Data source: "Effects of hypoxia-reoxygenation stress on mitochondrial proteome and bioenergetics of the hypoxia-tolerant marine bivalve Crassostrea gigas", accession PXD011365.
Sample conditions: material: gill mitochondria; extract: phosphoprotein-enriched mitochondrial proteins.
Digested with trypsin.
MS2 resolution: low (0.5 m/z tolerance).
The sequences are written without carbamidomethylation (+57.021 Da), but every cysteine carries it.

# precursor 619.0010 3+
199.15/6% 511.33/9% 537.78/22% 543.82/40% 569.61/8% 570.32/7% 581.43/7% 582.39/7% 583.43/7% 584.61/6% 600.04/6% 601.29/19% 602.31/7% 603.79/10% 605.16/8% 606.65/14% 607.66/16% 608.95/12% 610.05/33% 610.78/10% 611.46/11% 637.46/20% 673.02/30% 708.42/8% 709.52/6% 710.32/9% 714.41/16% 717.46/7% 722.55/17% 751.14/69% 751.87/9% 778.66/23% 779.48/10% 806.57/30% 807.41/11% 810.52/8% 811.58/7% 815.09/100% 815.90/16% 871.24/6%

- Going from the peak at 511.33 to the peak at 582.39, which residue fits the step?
  Between the peaks lies a gap of 71.06, matching alanine (A), for which the residue mass is 71.04.

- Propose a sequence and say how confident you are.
  LLQGVAGQNKEALEEAGK, firm, 99%

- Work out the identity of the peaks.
    717.46 y7
  608.95 y11²⁺
  637.46 y12²⁺
  673.02 y13²⁺
  722.55 y14²⁺
  751.14 y15²⁺
  815.09 y16²⁺
  543.82 y16³⁺
  581.43 y17³⁺
  511.33 b5
  582.39 b6
  600.04 y11-H2O²⁺
  199.15 a2
  611.46 a7

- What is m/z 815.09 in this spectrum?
  The identity of the m/z 815.09 peak is y16²⁺: the last 16 residues (QGVAGQNKEALEEAGK), charge 2+.